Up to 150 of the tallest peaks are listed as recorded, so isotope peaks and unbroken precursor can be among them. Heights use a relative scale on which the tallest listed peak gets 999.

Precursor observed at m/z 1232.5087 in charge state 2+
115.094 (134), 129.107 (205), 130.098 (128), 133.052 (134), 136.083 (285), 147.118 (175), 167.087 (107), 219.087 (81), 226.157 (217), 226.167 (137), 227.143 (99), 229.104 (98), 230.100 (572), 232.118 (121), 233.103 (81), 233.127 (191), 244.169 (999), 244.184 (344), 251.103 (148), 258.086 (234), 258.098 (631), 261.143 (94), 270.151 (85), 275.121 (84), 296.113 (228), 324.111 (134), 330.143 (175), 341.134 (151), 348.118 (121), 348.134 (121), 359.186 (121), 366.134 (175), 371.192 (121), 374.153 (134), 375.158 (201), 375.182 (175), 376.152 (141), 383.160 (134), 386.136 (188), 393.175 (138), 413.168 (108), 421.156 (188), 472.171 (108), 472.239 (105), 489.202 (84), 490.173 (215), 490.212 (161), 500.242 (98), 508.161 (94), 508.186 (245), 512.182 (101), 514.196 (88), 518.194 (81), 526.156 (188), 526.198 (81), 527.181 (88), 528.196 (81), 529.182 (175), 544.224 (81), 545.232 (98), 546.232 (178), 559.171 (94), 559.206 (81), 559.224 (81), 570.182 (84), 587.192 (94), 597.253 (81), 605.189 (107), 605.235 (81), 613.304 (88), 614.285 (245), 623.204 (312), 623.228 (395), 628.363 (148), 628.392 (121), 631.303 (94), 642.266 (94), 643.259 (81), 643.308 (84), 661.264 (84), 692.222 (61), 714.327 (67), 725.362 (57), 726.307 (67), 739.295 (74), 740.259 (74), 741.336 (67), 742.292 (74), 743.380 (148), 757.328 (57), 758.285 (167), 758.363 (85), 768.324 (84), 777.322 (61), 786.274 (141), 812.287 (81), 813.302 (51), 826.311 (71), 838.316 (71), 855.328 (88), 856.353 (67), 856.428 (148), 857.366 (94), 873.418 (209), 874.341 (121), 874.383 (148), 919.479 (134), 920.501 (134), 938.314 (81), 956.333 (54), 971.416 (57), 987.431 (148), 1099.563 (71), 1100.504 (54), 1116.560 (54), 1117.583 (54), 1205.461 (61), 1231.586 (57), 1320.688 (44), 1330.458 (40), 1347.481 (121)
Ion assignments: y1 at 147.12; y2-H2O at 226.16; y2-NH3 at 227.14; a2 at 230.10; y2 at 244.17; b2 at 258.09; y3 at 359.19; int(C[+57.0215]VN) at 374.15; int(NPY) at 375.16; b3 at 421.16; int(NPYN) at 489.20; b4-H2O at 490.17; b4 at 508.19; int(YSTC[+57.0215]) at 512.18; int(C[+57.0215]YSD) at 526.16; int(YSDY) at 529.18; b5-H2O at 605.19; b5 at 623.20; y6 at 628.36; y7-H2O at 725.36; y7 at 743.38; a6 at 758.29; b6 at 786.27; b7-H2O at 855.33; b8-H2O at 956.33; y10-H2O at 1099.56; y10-NH3 at 1100.50; y10 at 1117.58; b11-NH3 at 1330.46; b11 at 1347.48
Sequences that fit:
* PC[+57.0215]YSDYSTC[+57.0215]VNPYNDGLVDPK 99%
Modified residues: carbamidomethylation on C2 and carbamidomethylation on C9
Calculated monoisotopic mass: 2463.0359 Da
Mass error: -13.4 ppm
Matched intensity: 33%
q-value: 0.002

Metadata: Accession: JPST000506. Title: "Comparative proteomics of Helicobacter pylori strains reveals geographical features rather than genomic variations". Sample conditions: organism: Helicobacter pylori. Protein digestion was performed with trypsin.